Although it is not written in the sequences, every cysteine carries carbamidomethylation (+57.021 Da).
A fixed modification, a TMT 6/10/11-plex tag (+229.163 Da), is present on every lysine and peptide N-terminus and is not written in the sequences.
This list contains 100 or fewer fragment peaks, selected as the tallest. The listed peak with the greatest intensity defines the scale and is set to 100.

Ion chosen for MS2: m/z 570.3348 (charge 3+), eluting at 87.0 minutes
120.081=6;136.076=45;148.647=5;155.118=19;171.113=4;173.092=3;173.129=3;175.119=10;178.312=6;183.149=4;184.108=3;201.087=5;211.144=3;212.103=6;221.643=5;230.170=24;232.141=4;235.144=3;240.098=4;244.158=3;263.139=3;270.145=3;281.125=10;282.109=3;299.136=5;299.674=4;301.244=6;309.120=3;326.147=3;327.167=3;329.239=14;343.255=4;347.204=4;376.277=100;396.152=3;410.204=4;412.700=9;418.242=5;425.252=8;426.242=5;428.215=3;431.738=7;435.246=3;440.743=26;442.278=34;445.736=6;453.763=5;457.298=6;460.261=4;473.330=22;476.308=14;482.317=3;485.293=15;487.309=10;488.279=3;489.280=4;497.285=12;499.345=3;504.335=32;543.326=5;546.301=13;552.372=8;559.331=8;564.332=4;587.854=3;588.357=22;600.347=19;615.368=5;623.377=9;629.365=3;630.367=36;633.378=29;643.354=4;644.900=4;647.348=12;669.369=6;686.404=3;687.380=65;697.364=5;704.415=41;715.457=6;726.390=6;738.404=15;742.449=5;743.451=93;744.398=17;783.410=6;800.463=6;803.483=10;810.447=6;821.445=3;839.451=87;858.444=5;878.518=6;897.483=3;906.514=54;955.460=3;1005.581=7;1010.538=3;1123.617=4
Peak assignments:
136.076,Imm-Y
171.113,internal VA
173.092,internal EA-CO
201.087,internal EA
230.170,whole tag
235.144,internal YV-CO
244.158,y2-NH3^2+
263.139,internal YV
343.255,b1
376.277,y1
428.215,internal VAEQ
487.309,y2-NH3
504.335,y2
559.331,b3
564.332,p-H2O^3+
615.368,y3-H2O
630.367,b4
633.378,y3
686.404,y4-H2O
704.415,y4
715.457,a5
743.451,b5
803.483,y5
878.518,a6
906.514,b6
1005.581,b7
Proposed peptide: LSEALYVAEQK
Reliability: 0.99
Next best: -
Modified residues: only the fixed ones
Formula: C72[13C]8H131N15[15N]2O23
Theoretical neutral mass: 1707.9813 Da
Precursor error: +0.8 ppm
Explained intensity: 44%
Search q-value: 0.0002
Measured neutral mass: 1707.983 Da
Stretches of unproven order: S2-E3

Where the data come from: The sample is from Arabidopsis thaliana. Conditions of this sample: strain: Col-4; material: seedlings; genotype: wild type; medium: half-strength Murashige and Skoog, 1% sucrose, agar; fraction: 5. Digest: trypsin. Instrument used: Orbitrap Fusion Lumos. Fragmentation used: HCD.